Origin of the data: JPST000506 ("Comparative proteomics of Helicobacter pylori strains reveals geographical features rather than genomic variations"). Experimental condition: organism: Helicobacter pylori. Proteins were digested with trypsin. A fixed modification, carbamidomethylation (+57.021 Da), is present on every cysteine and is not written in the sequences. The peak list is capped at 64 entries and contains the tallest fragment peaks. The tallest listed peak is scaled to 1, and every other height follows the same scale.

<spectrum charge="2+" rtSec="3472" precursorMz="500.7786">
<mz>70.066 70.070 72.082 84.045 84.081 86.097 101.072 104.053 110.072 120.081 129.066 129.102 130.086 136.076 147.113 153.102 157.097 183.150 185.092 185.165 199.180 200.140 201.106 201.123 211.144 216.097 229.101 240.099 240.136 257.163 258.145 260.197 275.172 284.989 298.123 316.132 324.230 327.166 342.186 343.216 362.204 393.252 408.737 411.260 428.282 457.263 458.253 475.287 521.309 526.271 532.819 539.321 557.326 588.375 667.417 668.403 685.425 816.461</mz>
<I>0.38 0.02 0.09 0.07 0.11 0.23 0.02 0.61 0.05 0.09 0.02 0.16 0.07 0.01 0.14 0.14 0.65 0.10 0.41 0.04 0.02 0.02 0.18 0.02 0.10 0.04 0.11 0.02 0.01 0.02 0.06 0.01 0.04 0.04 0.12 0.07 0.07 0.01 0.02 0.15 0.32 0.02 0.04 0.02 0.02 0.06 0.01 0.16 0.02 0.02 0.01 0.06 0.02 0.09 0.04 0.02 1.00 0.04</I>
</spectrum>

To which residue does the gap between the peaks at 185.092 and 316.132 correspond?
The gap amounts to 131.040; the matching residue is methionine (M) at residue mass 131.040.

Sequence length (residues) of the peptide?
Residues: 9.

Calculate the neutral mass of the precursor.
From (m/z − 1.00728) × 2 we get 999.543 Da.

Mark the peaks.
| m/z | ion |
|---|---|
| 147.113 | y1 |
| 275.172 | y2 |
| 362.204 | y3 |
| 475.287 | y4 |
| 588.375 | y5 |
| 685.425 | y6 |
| 343.216 | y6²⁺ |
| 816.461 | y7 |
| 408.737 | y7²⁺ |
| 457.263 | y8²⁺ |
| 185.092 | b2 |
| 316.132 | b3 |
| 526.271 | b5 |
| 129.102 | y1-H2O |
| 130.086 | y1-NH3 |
| 257.163 | y2-H2O |
| 258.145 | y2-NH3 |
| 667.417 | y6-H2O |
| 668.403 | y6-NH3 |
| 298.123 | b3-H2O |
| 157.097 | a2 |
| 183.150 | PL-CO internal |
| 201.106 | PM-CO internal |
| 201.123 | IS internal |
| 211.144 | PL internal |
| 216.097 | SQ internal |
| 229.101 | PM internal |
| 324.230 | PLI internal |
| 342.186 | MPL internal |
| 411.260 | PLIS internal |
| 539.321 | PLISQ internal |
| 70.066 | Imm-P |
| 84.045 | Imm-Q-NH3 |
| 84.081 | Imm-K-NH3 |
| 86.097 | Imm-L/I |
| 101.072 | Imm-Q |
| 104.053 | Imm-M |

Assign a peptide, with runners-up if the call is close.
SPMPLISQK (confidence 99%)

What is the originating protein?
Pyrroline-5-carboxylate reductase (proC, O25773, Helicobacter pylori), residues 131 to 139.

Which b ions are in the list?
b2, b3 and b5.

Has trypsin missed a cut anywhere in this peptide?
No, none.